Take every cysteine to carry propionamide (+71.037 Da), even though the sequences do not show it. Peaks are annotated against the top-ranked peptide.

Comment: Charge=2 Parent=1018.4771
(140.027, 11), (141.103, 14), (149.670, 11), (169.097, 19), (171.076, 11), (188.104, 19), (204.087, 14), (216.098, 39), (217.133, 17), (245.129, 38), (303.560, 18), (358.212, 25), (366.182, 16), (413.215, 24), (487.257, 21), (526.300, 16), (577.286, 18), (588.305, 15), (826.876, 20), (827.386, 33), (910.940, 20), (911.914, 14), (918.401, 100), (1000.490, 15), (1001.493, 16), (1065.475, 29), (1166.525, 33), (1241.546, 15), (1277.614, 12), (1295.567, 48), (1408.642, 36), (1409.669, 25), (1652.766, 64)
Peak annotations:
141.103,internal PA-CO
169.097,internal PA
188.104,a2+
216.098,b2+
217.133,internal PF-CO
245.129,internal PF
358.212,internal PFI
366.182,b4-H2O+
487.257,internal PFIE
526.300,internal PAPFI
577.286,y5+
588.305,internal PFIET
826.876,y14++
910.940,y16++
918.401,y8+
1065.475,y9+
1166.525,y10+
1295.567,y11+
1408.642,y12+
1652.766,y14+
Best candidate: NTPAPFIETFPEDEEATK, good
Mods: none; Calculated monoisotopic mass: 2034.9422 Da; Precursor mass error: -1.3 ppm; Matched intensity: 73%; Backbone bonds with an ion: 8 of 17; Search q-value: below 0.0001; Species: Bos taurus

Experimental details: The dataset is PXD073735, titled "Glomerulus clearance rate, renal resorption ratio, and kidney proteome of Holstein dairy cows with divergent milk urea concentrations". Origin (species): Bos taurus. Conditions of this sample: strain: German Holstein; material: kidney cortex and medulla; medium: total mixed ration, 15% crude protein. The protease here was trypsin. Instrument | Q Exactive HF.